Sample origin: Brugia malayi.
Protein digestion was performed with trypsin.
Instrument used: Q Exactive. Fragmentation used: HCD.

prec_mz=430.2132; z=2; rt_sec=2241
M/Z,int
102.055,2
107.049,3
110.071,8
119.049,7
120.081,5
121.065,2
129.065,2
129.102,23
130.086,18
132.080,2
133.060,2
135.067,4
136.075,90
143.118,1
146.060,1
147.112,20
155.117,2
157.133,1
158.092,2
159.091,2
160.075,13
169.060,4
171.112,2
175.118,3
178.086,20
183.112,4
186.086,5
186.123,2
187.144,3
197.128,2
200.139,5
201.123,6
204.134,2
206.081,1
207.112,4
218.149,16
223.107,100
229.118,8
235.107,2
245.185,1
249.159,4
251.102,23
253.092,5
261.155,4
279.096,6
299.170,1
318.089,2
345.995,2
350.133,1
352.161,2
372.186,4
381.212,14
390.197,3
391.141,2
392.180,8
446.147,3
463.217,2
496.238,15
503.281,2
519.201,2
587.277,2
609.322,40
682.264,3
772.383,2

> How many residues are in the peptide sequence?
Residues: 7.

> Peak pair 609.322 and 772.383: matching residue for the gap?
The gap equals 163.061 and corresponds to tyrosine (Y), which has a residue mass of 163.063.

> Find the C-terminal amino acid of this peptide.
K, that is, lysine.

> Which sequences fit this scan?
1. SYIDYAK, 0.99

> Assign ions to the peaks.
129.10 is y1-H2O; 130.09 is y1-NH3; 136.08 is immonium Y; 147.11 is y1; 200.14 is y2-H2O; 201.12 is y2-NH3; 207.11 is internal YA-CO; 218.15 is y2; 223.11 is a2; 229.12 is internal ID; 235.11 is internal YA; 251.10 is b2; 279.10 is internal DY; 350.13 is internal DYA; 381.21 is y3; 392.18 is internal YID; 463.22 is internal IDYA; 496.24 is y4; 609.32 is y5; 772.38 is y6

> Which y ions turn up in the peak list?
y1, y2, y3, y4, y5 and y6.

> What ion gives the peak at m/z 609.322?
m/z 609.322 is identified as y5, representing the last 5 residues (IDYAK), charge 1+.

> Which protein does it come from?
Multifunctional fusion protein (Bma-alh-6, A0A0J9Y7J2), residues 408 to 414.